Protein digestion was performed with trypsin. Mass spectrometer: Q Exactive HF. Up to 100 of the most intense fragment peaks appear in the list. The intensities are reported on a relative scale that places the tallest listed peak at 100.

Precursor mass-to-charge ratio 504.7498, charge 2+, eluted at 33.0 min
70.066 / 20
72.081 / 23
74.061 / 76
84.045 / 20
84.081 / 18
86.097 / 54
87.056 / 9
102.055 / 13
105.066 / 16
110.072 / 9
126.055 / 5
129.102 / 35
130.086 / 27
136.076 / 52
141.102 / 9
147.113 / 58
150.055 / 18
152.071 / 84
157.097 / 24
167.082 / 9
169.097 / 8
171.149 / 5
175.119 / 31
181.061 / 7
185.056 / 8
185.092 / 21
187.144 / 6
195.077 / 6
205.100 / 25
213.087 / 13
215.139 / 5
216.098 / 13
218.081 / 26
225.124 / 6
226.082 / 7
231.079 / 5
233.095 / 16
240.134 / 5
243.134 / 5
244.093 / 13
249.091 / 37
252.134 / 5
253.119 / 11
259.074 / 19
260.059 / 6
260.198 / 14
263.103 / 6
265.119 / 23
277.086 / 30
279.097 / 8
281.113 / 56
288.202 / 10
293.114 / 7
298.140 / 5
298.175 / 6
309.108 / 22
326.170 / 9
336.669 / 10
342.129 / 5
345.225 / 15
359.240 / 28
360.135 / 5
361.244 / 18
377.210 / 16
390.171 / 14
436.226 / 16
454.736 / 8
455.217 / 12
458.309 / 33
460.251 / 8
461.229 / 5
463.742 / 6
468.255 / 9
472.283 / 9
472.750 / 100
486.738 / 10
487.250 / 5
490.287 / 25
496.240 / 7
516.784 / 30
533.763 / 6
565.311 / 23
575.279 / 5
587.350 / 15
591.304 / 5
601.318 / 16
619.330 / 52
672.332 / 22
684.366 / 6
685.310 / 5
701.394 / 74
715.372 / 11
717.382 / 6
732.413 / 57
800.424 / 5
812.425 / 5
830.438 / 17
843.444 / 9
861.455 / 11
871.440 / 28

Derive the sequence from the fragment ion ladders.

The neutral mass is 1007.485 Da for the 2+ precursor at m/z 504.7498.

y ions read from the C-terminal end; the starting point is water plus a proton (19.018):
y1 147.113: +128.095 = K
y2 260.198: +113.085 = L/I
y3 361.244: +101.046 = T
y4 490.287: +129.043 = E
y5 619.330: +129.043 = E
y6 732.413: +113.083 = L/I
y7 861.455: +129.042 = E
Remaining mass between the last y ion and MH+: 147.04 = M(+15.99)

Here is the b series, read from the N-terminus and starting from a proton (1.007):
b2 277.086: +276.079 = possibly E + M(+15.99)
b3 390.171: +113.085 = L/I

The match is M[Oxidation]ELEETIK (calculated mass 1007.485 Da). The masses do not tell L from I, so that choice is not read from the ladders.

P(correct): 99%
Matched peaks: 147.113 is y(1), 260.198 is y(2), 361.244 is y(3), 490.287 is y(4), 619.330 is y(5), 732.413 is y(6), 861.455 is y(7), 277.086 is b(2), 390.171 is b(3), 129.102 is y(1)-H2O, 130.086 is y(1)-NH3, 601.318 is y(5)-H2O, 843.444 is y(7)-H2O, 213.087 is b(2)-CH4SO, 259.074 is b(2)-H2O, 326.170 is b(3)-CH4SO, 455.217 is b(4)-CH4SO, 249.091 is a(2), 472.750 is p-CH4SO 2+, 496.240 is p-NH3 2+, 74.061 is imm(T), 84.045 is imm(E-H2O), 84.081 is imm(K-NH3), 86.097 is imm(L/I), 102.055 is imm(E)
Probable second peptide in the scan: TM[Oxidation]VVHEKPDDLGR, 3+, precursor 504.92. Ions: 175.119 is y(1), 345.225 is y(3), 460.251 is y(4), 575.279 is y(5), 672.332 is y(6), 800.424 is y(7)